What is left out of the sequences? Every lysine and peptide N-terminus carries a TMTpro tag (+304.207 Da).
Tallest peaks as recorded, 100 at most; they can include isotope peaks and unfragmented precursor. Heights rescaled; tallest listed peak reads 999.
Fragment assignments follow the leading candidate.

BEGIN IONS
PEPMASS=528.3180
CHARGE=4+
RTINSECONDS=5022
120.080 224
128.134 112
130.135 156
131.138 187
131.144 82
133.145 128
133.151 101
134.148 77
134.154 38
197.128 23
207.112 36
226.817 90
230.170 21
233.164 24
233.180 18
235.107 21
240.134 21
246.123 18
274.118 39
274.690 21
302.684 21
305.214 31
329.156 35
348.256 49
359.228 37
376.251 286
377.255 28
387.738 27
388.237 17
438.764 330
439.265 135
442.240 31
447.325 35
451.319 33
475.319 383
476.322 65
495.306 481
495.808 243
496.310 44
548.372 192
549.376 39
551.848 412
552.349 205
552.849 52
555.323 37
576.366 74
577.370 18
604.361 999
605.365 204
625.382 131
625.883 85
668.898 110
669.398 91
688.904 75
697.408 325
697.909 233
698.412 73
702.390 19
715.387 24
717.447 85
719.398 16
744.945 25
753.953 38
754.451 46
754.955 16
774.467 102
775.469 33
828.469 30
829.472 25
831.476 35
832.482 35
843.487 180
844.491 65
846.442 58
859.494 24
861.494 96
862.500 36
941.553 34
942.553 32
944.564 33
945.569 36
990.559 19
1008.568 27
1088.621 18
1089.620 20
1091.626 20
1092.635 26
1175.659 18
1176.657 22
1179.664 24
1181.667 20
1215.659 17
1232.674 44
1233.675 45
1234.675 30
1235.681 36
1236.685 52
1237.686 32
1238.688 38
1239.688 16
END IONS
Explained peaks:
451.32 y1
548.37 y2
274.69 y2^2+
438.76 y5^2+
495.31 y6^2+
551.85 y7^2+
625.38 y8^2+
668.90 y9^2+
697.41 y10^2+
753.95 y11^2+
376.25 b1
475.32 b2
604.36 b3
717.45 b4
774.47 b5
861.49 b6
1008.57 b7
859.49 y5-NH3
744.95 y11-H2O^2+
843.49 b6-H2O
990.56 b7-H2O
348.26 a1
447.33 a2
576.37 a3
207.11 internal SF-CO
235.11 internal SF
329.16 internal GRD
442.24 internal LGRD
120.08 imm. F
305.21 tag ion
128.13 reporter ion
130.14 reporter ion
131.14 reporter ion
131.14 reporter ion
133.15 reporter ion
133.15 reporter ion
134.15 reporter ion
134.15 reporter ion
377.26 b1 M+1
439.27 y5^2+ M+1
476.32 b2 M+1
495.81 y6^2+ M+1
496.31 y6^2+ M+2
549.38 y2 M+1
552.35 y7^2+ M+1
552.85 y7^2+ M+2
577.37 a3 M+1
605.37 b3 M+1
625.88 y8^2+ M+1
669.40 y9^2+ M+1
697.91 y10^2+ M+1
698.41 y10^2+ M+2
754.45 y11^2+ M+1
754.96 y11^2+ M+2
775.47 b5 M+1
844.49 b6-H2O M+1
862.50 b6 M+1
Putative IDs:
* AVEIGSFLLGRDPK	99%
Calculated mass: 2109.2443 Da
Intensity explained: 85%
Measured neutral mass: 2109.243 Da

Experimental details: Digestion of the proteins employed trypsin. Acquired on Orbitrap Fusion Lumos.